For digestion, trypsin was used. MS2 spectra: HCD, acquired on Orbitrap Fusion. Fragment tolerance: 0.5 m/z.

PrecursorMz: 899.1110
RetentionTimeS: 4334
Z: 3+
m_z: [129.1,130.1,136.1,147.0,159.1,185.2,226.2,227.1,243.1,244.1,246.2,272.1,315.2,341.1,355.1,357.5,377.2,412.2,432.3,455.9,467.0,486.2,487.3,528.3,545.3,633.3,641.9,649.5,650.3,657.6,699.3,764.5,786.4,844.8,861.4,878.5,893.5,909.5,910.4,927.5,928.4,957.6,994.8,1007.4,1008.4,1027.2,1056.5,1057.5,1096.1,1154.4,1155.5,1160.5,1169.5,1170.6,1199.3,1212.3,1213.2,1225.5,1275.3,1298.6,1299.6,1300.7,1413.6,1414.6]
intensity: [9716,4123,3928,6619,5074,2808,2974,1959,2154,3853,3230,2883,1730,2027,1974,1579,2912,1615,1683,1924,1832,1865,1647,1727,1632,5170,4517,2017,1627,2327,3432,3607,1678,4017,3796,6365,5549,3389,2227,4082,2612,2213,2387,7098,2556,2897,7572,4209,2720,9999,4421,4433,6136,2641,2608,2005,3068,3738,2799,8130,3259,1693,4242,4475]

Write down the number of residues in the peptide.
24 residues long.

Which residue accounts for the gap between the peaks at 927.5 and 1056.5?
Gap of 129.0 observed, consistent with residue mass 129.0 for glutamate (E).

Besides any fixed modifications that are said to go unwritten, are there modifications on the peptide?
No reportable modification.

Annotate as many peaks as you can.
m/z 147.0: y1 +K
m/z 246.2: y2 +V
m/z 377.2: y3 +M
m/z 633.3: y6 +GAQ
m/z 764.5: y7 +M
m/z 878.5: y8 +N
m/z 1007.4: y9 +E
m/z 1154.4: y10 +F
m/z 641.9: y11++ +K
m/z 699.3: y12++ +D
m/z 272.1: b3 +DGV
m/z 927.5: b9
m/z 1056.5: b10 +E
m/z 1169.5: b11 +L
m/z 1298.6: b12 +E
m/z 650.3: b12++
m/z 1413.6: b13 +D
m/z 844.8: b15++ +KF
m/z 909.5: b16++ +E
m/z 1096.1: b20++
m/z 1160.5: b21++ +Q
m/z 1225.5: b22++ +M
m/z 1275.3: b23++ +V
m/z 129.1: y1-H2O
m/z 341.1: b4-H2O
m/z 957.6: b17-H2O++
m/z 244.1: a3
m/z 786.4: a8
m/z 928.4: b9 isotope
m/z 1008.4: y9 isotope
m/z 1057.5: b10 isotope
m/z 1155.5: y10 isotope
m/z 1170.6: b11 isotope
m/z 1299.6: b12 isotope
m/z 1414.6: b13 isotope

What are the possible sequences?
DGVSVAREIELEDKFENMGAQMVK 99%

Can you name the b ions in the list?
b3, b9, b10, b11, b12, b13, b15, b16, b20, b21, b22 and b23.